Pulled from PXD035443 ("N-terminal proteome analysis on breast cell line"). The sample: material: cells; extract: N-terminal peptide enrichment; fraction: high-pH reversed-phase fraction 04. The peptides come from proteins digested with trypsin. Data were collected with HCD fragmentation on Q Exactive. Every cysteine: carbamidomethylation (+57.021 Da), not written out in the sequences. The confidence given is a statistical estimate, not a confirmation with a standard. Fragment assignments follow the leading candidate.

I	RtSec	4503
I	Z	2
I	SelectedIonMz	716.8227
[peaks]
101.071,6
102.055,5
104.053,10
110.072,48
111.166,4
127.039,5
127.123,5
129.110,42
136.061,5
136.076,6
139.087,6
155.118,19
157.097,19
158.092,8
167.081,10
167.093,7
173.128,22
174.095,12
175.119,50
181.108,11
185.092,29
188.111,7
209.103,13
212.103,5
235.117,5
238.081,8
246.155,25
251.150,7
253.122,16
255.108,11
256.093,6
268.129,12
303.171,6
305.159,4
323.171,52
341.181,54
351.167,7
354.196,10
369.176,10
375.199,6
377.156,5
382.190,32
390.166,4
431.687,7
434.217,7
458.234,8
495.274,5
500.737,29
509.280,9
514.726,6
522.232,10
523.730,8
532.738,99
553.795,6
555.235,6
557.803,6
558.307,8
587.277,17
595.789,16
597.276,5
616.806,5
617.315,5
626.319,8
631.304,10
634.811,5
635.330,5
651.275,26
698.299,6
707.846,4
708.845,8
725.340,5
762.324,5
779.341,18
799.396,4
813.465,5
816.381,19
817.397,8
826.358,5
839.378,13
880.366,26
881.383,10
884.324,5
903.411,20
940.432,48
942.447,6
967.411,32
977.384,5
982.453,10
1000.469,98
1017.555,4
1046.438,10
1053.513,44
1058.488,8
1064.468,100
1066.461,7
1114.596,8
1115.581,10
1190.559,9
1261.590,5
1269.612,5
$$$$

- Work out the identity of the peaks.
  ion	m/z
immonium Q	101.071
immonium E	102.055
immonium M	104.053
y(1)-NH3	158.092
y(1)	175.119
b(3)-H2O	238.081
y(2)	246.155
b(3)	256.093
a(4)	341.181
b(4)-H2O	351.167
b(4)	369.176
y(3)	375.199
y(6)^2+	390.166
y(7)-H2O^2+	431.687
y(4)-CH4SO	458.234
y(9)-CH4SO^2+	500.737
y(4)	522.232
y(9)-H2O^2+	523.730
y(9)^2+	532.738
y(5)-CH4SO	587.277
y(5)	651.275
y(6)	779.341
y(7)-CH4SO	816.381
y(8)-CH4SO	903.411
y(8)	967.411
y(9)-CH4SO	1000.469
y(9)	1064.468

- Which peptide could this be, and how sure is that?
  [-17.0265]-QGSIPSTQEM[+15.9949]EAR
Certainty: confident, 99%
Close rivals: none found